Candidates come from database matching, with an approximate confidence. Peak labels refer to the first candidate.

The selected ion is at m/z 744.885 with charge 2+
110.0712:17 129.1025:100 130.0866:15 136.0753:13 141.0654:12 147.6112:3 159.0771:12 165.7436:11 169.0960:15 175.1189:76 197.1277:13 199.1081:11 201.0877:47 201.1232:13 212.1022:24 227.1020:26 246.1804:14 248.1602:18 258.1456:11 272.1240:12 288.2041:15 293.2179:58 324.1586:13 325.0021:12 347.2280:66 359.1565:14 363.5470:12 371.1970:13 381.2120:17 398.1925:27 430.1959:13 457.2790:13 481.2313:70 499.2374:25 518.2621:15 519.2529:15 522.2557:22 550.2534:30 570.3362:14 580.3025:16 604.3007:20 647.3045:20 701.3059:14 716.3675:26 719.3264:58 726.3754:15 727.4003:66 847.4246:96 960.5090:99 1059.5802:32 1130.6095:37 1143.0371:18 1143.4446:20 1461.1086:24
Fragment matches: {"b2-18": 141.0654, "b2": 159.0771, "y1": 175.1189, "b3-18": 212.1022, "internal AEA": 272.1240, "b4": 359.1565, "b5": 430.1959, "y5": 604.3007, "y6": 719.3264, "y7": 847.4246, "y8": 960.5090, "y9": 1059.5802, "y10": 1130.6095}
Candidate sequences:
1. ASAEAVLKDTAQER | 0.99
PTMs: none | Chemical formula: C61H105N19O24 | Theoretical neutral mass: 1487.7580 Da | Intensity explained: 34% | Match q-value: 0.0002 | Species: Apis mellifera | Precursor neutral mass: 1487.755 Da | Residues the ladder does not order: A1-S2, A3-E4, T10-E13

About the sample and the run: Sample source (organism): Apis mellifera. Enzyme: trypsin. For these measurements the instrument was Q Exactive.